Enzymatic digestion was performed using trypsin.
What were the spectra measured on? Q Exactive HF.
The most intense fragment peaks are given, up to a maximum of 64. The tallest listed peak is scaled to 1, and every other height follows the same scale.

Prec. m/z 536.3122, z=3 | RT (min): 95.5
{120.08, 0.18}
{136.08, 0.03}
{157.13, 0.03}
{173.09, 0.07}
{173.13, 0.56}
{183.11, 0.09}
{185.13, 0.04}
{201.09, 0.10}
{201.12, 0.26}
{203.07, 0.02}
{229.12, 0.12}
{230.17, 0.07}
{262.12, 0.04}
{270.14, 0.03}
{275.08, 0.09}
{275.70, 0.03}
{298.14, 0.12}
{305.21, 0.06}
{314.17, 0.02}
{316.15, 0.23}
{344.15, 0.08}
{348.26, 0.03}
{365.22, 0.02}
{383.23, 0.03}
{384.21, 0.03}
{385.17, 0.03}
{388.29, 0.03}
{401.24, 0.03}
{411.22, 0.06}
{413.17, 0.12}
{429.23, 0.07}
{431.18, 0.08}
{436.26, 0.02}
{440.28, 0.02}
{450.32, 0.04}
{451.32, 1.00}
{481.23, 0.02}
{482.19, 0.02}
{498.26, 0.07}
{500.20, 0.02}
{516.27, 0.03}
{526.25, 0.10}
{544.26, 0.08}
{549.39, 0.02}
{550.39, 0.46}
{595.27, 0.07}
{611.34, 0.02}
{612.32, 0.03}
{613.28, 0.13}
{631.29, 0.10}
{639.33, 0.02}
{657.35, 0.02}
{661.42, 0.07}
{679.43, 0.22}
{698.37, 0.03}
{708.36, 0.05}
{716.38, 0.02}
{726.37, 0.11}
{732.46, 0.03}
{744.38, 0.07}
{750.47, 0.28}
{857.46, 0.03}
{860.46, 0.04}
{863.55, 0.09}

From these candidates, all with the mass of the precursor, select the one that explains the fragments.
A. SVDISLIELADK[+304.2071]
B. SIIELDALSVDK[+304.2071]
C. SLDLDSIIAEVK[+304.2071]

Answer: C, SLDLDSIIAEVK[+304.2071]. Looking at matched b and y ions, we get 3 for A, 2 for B and 13 for C.

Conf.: 0.99
Assignments: 451.32 = y1+, 550.39 = y2+, 275.70 = y2++, 679.43 = y3+, 750.47 = y4+, 863.55 = y5+, 201.12 = b2+, 316.15 = b3+, 429.23 = b4+, 544.26 = b5+, 631.29 = b6+, 744.38 = b7+, 857.46 = b8+, 661.42 = y3-H2O+, 732.46 = y4-H2O+, 183.11 = b2-H2O+, 298.14 = b3-H2O+, 411.22 = b4-H2O+, 526.25 = b5-H2O+, 613.28 = b6-H2O+, 726.37 = b7-H2O+, 173.13 = a2+, 401.24 = a4+, 516.27 = a5+, 716.38 = a7+, 157.13 = internal-IA-CO, 173.09 = internal-AE-CO, 185.13 = internal-IA, 201.09 = internal-AE, 203.07 = internal-DS, 229.12 = internal-LD, 314.17 = internal-IAE, 344.15 = internal-DLD, 431.18 = internal-DLDS, 305.21 = whole tag